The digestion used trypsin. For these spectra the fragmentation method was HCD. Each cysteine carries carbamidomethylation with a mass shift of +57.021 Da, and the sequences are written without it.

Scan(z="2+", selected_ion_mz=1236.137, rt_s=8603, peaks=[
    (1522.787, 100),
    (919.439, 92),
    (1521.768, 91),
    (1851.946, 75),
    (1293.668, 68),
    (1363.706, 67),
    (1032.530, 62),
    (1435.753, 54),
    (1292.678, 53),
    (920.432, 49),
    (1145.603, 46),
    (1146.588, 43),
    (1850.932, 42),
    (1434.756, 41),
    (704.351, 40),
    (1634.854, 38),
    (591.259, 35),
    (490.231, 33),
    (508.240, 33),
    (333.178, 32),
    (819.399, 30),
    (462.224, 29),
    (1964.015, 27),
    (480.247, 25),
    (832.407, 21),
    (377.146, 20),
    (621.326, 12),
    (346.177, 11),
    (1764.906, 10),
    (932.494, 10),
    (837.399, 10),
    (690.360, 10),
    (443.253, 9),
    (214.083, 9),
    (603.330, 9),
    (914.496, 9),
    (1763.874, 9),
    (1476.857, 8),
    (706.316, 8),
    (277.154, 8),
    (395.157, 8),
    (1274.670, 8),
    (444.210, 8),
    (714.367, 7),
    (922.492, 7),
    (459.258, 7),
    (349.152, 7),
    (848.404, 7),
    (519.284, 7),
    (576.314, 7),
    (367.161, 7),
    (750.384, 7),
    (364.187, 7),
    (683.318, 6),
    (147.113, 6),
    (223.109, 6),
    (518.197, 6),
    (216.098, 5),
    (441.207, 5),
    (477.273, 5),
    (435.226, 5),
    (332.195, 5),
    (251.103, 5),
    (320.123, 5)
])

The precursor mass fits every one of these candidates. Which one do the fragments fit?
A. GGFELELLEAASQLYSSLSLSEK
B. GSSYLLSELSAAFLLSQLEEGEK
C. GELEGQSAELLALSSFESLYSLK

B
Per candidate, the matched b and y ions number 1 for A, 21 for B and 1 for C.

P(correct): 99%
Fragment annotation: 147.113 y1, 214.083 b3-H2O, 216.098 int SQ, 223.109 int SY-CO, 251.103 int SY, 277.154 int YL, 332.195 int AFL, 333.178 y3, 346.177 int SYL-H2O, 364.187 int SYL, 367.161 a4, 377.146 b4-H2O, 395.157 b4, 443.253 int LLSE, 444.210 y4-H2O, 462.224 y4, 477.273 int SYLL, 480.247 a5, 490.231 b5-H2O, 508.240 b5, 591.259 y5, 621.326 b6, 704.351 y6, 819.399 b8-H2O, 832.407 y7, 837.399 b8, 919.439 y8, 1032.530 y9, 1145.603 y10, 1274.670 y11-H2O, 1292.678 y11, 1363.706 y12, 1434.756 y13, 1435.753 y13 iso1, 1521.768 y14, 1634.854 y15, 1763.874 y16, 1850.932 y17, 1851.946 y17 iso1, 1964.015 y18